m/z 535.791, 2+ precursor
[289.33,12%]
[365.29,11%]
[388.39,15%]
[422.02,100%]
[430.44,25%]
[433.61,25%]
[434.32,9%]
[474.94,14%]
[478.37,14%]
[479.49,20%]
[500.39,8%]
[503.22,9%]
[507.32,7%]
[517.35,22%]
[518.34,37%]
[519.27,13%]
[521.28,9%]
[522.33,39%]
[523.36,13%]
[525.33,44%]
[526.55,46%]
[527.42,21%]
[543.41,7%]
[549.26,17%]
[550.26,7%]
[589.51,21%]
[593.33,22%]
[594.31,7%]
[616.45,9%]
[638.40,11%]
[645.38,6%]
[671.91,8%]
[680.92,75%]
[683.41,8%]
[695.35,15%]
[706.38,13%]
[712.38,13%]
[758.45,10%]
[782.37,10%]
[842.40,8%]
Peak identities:
289.33	y3
388.39	y4
525.33	y5
638.40	y6
695.35	y7
842.40	y8
422.02	y8++
479.49	y9++
683.41	b6
782.37	b7
507.32	y5-H2O
526.55	precursor-H2O++
Putative IDs: {"LDFGIHVGGR": "99%"}
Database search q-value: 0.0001 | Taxon: Chlamydomonas reinhardtii | Observed mass: 1069.567 Da | Residues the ladder does not order: G8-R10

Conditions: This one is from Chlamydomonas reinhardtii. Recorded for this sample: run type: fraction series; material: whole cells; fraction: 50. The protein sample was treated with trypsin for digestion. The peptide ions were fragmented by CID. Fragments were measured at unit resolution, so match them within 0.5 m/z.